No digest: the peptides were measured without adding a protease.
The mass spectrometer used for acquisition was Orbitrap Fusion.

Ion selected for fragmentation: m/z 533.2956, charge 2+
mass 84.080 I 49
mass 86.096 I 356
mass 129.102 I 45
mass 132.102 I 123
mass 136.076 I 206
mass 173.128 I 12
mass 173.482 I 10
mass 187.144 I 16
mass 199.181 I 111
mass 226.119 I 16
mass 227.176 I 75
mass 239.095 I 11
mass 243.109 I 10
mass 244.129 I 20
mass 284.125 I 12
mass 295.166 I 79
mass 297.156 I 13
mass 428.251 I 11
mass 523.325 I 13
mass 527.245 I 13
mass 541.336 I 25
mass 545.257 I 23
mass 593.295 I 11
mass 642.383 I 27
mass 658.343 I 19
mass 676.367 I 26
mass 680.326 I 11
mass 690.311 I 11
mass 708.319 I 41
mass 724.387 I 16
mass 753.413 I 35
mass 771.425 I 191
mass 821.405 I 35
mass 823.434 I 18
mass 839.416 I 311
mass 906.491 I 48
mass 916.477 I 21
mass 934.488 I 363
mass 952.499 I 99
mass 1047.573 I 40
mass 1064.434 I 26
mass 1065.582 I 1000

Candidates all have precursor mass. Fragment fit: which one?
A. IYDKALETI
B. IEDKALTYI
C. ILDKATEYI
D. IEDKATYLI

C - ILDKATEYI.

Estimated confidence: high, 99%
Explained peaks: 84.080 (immonium K-NH3); 86.096 (immonium L/I); 132.102 (y1); 136.076 (immonium Y); 199.181 (a2); 227.176 (b2); 244.129 (internal DK); 295.166 (y2); 428.251 (internal LDKA); 523.325 (b5-H2O); 541.336 (b5); 642.383 (b6); 724.387 (y6); 753.413 (b7-H2O); 771.425 (b7); 821.405 (y7-H2O); 839.416 (y7); 906.491 (a8); 916.477 (b8-H2O); 934.488 (b8); 952.499 (y8); 1065.582 (p)